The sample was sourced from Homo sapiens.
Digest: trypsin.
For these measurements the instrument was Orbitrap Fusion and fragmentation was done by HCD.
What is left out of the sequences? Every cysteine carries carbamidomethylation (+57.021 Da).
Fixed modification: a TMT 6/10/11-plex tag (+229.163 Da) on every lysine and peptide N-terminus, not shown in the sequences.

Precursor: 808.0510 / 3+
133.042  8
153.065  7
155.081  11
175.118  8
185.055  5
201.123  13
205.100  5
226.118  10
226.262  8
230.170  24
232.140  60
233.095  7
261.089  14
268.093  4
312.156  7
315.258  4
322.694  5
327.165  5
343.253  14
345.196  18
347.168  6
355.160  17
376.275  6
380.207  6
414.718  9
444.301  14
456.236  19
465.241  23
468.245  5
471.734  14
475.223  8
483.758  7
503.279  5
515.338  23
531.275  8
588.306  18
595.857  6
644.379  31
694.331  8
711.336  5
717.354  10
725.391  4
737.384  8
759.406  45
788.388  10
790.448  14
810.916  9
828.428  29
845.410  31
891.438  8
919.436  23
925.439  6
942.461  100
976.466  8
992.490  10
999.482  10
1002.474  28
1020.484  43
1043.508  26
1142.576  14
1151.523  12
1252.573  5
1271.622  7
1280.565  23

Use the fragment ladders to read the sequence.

The precursor ion (m/z 808.0510, charge 3+) has a neutral mass of 2421.131 Da.

y ladder (C-terminus first), start = water + proton (19.018):
y1 175.118: +156.100 = R
y2 232.140: +57.022 = G
y3 347.168: +115.028 = D
y4 475.223: +128.055 = Q
y5 588.306: +113.083 = L/I
y6 717.354: +129.048 = E
y7 788.388: +71.034 = A
y8 845.410: +57.022 = G
y9 942.461: +97.051 = P
y10 1043.508: +101.047 = T
y11 1142.576: +99.068 = V
y12 1271.622: +129.046 = E
Subtract the last y ion from the whole peptide (MH+): 1150.52 = an unresolved gap

b series read N-terminus first; origin at a proton (1.007):
b1 343.253: +342.246 = L/I with the terminal +229.16
b2 444.301: +101.048 = T
b3 515.338: +71.037 = A
b4 644.379: +129.041 = E
b5 759.406: +115.027 = D
b6 919.436: +160.030 = C(+57.02)
b7 1020.484: +101.048 = T
b8 1151.523: +131.039 = M
b9 1280.565: +129.042 = E

Match: ITAEDCTMEVTPGAEIQDGR, calculated mass 2421.135 Da. The ladders do not distinguish L from I.

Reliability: 99%
What each peak is: y1 at 175.118, y2 at 232.140, y3 at 347.168, y4 at 475.223, y5 at 588.306, y6 at 717.354, y7 at 788.388, y8 at 845.410, y9 at 942.461, y9 2+ at 471.734, y10 at 1043.508, y11 at 1142.576, y12 at 1271.622, b1 at 343.253, b2 at 444.301, b3 at 515.338, b4 at 644.379, b5 at 759.406, b6 at 919.436, b7 at 1020.484, b8 at 1151.523, b9 at 1280.565, y9-NH3 at 925.439, b7-H2O at 1002.474, a1 at 315.258, a6 at 891.438, a7 at 992.490, a9 at 1252.573, int PG at 155.081, int VT at 201.123, int TM-CO at 205.100, int PGA at 226.118, int TM at 233.095, int ME at 261.089, int TPGA at 327.165, int PGAE at 355.160, int PGAEI at 468.245, Imm-C(cam) at 133.042, whole tag at 230.170